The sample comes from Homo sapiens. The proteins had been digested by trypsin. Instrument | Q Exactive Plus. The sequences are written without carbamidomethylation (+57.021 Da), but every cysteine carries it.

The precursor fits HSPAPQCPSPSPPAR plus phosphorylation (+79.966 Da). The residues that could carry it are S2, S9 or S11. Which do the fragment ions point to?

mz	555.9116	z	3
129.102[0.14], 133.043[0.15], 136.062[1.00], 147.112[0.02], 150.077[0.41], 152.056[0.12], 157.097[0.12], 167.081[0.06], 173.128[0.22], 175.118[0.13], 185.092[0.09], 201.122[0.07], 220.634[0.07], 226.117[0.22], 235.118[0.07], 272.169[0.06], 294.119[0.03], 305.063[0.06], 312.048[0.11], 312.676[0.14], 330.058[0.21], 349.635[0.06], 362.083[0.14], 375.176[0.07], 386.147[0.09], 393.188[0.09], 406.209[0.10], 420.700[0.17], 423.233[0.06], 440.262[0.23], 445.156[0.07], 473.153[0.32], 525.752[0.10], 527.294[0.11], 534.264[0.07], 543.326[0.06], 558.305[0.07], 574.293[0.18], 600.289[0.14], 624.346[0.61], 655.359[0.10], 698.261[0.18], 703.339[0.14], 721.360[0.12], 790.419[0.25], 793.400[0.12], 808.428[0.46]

The fragment evidence, b4 at 473.153, b6 at 698.261 and y8 at 808.428, agrees with S2 but not with S9. b4 at 473.153, y6 at 624.346 and y8 at 808.428 can be explained by S2 but not by S11. Result: site S2, HS[Phospho]PAPQCPSPSPPAR.

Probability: 99%
Fragment assignments:
y6	624.35
y8	808.43
b4	473.15
y8-H2O	790.42
y4	440.26
b6	698.26
immonium C(cam)	133.04
y6(2+)	312.68
b6-H3PO4	600.29
y1	175.12
y5	527.29
internal-PQC	386.15
y4(2+)	220.63
a4	445.16
b4-H3PO4	375.18
y4-NH3	423.23
b6(2+)	349.64
b2	305.06